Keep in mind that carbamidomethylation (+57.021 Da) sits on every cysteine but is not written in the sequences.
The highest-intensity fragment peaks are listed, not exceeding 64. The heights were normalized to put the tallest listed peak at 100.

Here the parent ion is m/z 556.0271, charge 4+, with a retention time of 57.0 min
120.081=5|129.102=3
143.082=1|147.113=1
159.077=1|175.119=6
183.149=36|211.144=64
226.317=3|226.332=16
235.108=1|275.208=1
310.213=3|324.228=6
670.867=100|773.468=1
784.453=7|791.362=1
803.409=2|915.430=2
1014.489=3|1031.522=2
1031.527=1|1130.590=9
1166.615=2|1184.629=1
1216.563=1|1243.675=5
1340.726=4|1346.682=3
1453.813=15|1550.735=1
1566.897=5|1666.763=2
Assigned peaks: 147.113 = y1; 275.208 = y2; 1346.682 = y12; 143.082 = b2; 129.102 = y1-H2O; 1216.563 = b12-H2O; 120.081 = imm(F)
Suggested sequence: AADFEDLLSSQGFNAHKDKK (about even, 60%)

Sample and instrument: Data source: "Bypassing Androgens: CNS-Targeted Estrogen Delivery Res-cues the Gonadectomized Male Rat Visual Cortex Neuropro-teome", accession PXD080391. The analysed material came from Rattus norvegicus. Sample details: strain: Brown Norway; material: visual cortex; treatment: orchiectomy. The peptides result from digestion with trypsin. The spectra were recorded on Orbitrap Exploris 480.